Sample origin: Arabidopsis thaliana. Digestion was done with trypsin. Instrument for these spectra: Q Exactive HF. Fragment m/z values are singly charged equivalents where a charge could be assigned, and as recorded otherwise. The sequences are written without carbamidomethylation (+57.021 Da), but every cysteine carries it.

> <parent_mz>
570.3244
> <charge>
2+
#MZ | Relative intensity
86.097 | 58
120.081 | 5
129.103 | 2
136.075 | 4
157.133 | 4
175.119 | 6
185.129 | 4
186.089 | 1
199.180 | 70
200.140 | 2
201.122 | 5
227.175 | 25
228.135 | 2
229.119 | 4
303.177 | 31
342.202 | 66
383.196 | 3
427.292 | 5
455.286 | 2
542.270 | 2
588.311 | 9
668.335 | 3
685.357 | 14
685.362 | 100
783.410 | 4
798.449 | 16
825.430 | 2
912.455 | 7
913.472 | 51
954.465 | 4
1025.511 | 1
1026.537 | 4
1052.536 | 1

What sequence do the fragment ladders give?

Precursor m/z 570.3244 at 2+ works out to 1138.634 Da neutral mass.

Series: y; read from: C-terminus; start: water plus a proton (19.018):
y1 175.119: +156.101 = R
y2 303.177: +128.058 = Q
y ion 588.311: +285.134 = a gap that may be E + R, or V + W (this step gives no order)
y ion 685.362: +97.051 = P
y ion 798.449: +113.087 = L/I
y ion 913.472: +115.023 = D
Spacing between the final y ion and MH+: 226.17 = a gap consistent with L/I + L/I

b ladder, starting at 1.007 for a proton, read from the N-terminus:
b2 227.175: +226.168 = a gap consistent with L/I + L/I
b3 342.202: +115.027 = D
b4 455.286: +113.084 = L/I

These singly charged ions give only part of the sequence: {226.168}DLP{285.134}QR. Any L could be I.

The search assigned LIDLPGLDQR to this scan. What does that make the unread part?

- LI: calculated 226.168, observed 226.168
- GLD: calculated 285.132, observed 285.134
The whole peptide comes to 1138.635 Da, against 1138.634 measured.

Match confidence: high, 99%
Fragment ions:
86.097  imm(L/I)
175.119  y1
199.180  a2
201.122  internal ID-CO
227.175  b2
229.119  internal ID
303.177  y2
342.202  b3
427.292  a4
455.286  b4
588.311  y5
668.335  y6-NH3
685.362  y6
798.449  y7
913.472  y8